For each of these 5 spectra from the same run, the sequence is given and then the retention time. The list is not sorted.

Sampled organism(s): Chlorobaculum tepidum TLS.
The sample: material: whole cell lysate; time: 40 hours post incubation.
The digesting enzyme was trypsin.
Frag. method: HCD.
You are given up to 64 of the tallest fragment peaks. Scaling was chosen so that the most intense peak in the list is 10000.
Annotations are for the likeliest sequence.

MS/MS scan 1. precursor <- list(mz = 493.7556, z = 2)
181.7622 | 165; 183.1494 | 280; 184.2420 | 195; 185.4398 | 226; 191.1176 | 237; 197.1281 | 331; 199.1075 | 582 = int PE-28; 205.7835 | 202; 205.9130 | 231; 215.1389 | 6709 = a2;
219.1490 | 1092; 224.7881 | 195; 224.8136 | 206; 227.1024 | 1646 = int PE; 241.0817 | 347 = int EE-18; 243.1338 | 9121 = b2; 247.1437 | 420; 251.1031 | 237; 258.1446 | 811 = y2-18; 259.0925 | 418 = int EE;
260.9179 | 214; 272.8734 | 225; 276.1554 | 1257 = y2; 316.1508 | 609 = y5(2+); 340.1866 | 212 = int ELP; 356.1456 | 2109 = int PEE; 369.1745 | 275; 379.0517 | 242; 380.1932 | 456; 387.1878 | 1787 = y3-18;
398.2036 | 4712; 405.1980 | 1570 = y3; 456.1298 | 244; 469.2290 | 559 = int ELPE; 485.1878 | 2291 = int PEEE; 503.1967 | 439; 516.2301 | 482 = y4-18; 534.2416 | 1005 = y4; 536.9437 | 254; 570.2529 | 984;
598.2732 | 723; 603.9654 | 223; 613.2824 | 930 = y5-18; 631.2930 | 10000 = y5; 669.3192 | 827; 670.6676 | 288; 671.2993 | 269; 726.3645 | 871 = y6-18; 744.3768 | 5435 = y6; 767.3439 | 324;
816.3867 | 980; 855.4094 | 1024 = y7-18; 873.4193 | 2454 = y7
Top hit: IELPEEEK
Estimated probability: 99%
RT: 68.5 min

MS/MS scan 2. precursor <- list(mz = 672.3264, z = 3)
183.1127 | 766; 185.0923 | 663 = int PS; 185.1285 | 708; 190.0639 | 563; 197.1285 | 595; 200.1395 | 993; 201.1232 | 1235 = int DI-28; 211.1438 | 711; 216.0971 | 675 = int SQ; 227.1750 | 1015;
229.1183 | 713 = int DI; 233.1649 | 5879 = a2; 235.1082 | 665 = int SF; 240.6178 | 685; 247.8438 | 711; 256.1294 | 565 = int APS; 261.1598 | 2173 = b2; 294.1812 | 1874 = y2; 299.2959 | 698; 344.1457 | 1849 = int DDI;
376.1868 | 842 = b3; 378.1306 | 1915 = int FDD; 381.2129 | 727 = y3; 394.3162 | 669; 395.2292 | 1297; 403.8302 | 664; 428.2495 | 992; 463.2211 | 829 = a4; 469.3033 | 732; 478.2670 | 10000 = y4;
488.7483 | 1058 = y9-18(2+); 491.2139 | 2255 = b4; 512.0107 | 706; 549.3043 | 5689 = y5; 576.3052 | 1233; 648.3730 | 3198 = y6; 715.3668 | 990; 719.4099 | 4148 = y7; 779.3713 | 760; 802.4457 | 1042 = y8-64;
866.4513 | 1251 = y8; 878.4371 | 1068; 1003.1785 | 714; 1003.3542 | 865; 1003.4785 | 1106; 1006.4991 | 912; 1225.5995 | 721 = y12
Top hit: LFDDIWSGSQM[Oxidation]AVAPSFK
Estimated probability: 99%
RT: 160.3 min

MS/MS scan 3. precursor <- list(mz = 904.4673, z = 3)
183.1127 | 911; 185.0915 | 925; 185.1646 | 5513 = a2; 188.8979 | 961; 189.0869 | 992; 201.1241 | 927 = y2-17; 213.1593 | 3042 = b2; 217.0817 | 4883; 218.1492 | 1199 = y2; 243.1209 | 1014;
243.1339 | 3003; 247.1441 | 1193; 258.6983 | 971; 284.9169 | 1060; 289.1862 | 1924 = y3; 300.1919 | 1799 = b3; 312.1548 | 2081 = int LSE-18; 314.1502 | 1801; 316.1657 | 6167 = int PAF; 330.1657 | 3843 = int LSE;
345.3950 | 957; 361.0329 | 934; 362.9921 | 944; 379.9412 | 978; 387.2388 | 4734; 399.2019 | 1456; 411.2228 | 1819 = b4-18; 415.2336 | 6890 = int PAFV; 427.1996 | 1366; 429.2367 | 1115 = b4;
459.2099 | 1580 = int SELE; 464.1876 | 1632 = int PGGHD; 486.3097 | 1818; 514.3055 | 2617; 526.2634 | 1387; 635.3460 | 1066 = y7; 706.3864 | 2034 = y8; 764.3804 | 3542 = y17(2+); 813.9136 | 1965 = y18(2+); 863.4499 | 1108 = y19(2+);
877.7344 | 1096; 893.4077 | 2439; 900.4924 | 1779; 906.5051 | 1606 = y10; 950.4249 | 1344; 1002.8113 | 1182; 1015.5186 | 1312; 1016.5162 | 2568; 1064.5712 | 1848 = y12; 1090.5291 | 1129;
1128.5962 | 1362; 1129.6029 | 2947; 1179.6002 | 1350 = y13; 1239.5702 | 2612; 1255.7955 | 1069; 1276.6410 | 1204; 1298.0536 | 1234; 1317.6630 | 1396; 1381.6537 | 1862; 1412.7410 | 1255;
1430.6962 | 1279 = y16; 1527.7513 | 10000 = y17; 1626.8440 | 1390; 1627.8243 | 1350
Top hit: VLSELEPAFVVPGGHDSASLAGAFAAAK
Estimated probability: 90%
RT: 161.6 min

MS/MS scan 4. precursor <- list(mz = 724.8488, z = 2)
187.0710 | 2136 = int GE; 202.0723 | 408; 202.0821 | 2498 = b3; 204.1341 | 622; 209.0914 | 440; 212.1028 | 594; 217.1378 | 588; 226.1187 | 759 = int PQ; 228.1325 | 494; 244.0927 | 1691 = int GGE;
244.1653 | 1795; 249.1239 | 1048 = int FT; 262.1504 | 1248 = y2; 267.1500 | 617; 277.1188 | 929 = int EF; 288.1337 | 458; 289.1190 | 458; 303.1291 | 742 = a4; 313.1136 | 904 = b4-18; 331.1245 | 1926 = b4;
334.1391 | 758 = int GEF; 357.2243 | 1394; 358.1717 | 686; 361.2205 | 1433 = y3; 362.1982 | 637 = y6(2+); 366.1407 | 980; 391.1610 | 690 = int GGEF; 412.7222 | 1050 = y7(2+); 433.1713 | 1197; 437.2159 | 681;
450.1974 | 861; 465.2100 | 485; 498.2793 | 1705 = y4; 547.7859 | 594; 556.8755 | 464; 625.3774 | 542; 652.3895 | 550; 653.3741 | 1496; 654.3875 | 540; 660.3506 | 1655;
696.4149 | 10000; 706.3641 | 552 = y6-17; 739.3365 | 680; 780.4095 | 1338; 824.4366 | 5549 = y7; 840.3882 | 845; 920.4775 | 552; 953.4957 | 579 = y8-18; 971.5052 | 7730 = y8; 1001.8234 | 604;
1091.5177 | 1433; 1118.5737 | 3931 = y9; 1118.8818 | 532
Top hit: SGGEFFTPQHVSR
Estimated probability: 99%
RT: 77.8 min

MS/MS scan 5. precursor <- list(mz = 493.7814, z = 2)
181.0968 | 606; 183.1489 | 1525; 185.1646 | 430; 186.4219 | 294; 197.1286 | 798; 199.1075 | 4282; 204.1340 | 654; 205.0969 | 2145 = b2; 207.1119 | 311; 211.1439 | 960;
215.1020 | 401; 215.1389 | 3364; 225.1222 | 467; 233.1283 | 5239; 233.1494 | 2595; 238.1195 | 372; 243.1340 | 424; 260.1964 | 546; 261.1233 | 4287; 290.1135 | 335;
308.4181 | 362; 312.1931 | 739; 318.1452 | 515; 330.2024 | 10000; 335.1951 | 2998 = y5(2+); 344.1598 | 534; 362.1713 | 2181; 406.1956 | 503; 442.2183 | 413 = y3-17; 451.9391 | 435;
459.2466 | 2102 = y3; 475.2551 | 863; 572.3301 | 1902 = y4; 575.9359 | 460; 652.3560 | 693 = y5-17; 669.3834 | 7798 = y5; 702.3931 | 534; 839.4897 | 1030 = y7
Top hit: FGLPLFHR
Estimated probability: 99%
RT: 136.9 min